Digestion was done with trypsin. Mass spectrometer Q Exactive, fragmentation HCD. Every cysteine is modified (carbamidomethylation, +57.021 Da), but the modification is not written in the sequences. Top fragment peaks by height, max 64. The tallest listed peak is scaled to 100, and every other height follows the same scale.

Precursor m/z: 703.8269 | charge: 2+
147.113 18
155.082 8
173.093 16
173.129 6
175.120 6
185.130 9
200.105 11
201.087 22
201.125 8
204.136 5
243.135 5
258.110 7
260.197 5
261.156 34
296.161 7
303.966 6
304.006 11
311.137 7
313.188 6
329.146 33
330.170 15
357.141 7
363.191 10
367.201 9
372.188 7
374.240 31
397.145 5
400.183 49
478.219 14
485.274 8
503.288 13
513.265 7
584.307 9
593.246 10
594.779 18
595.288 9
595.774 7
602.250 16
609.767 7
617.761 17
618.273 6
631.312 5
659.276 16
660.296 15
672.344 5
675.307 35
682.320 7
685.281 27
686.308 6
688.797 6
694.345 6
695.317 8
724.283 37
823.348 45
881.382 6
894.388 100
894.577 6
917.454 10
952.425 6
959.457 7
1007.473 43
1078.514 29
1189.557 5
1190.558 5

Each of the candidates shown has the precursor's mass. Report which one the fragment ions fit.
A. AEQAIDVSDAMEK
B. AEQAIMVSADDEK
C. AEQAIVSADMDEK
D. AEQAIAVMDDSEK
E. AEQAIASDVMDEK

D
Matched b and y ions by option: 8 for A, 8 for B, 8 for C, 14 for D and 10 for E.

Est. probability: 99%
Assignments: 147.11 [y1]; 173.09 [a2]; 185.13 [internal AI]; 200.11 [internal QA]; 201.09 [b2]; 258.11 [internal EQ]; 311.14 [b3-H2O]; 313.19 [internal QAI]; 329.15 [b3]; 363.19 [y3]; 372.19 [a4]; 400.18 [b4]; 478.22 [y4]; 485.27 [a5]; 513.27 [b5]; 584.31 [b6]; 593.25 [y5]; 594.78 [y11-H2O^2]; 695.32 [prec-NH3^2]; 724.28 [y6]; 823.35 [y7]; 894.39 [y8]; 1007.47 [y9]; 1078.51 [y10]; 1189.56 [y11-NH3]; 1190.56 [y11-NH3+i]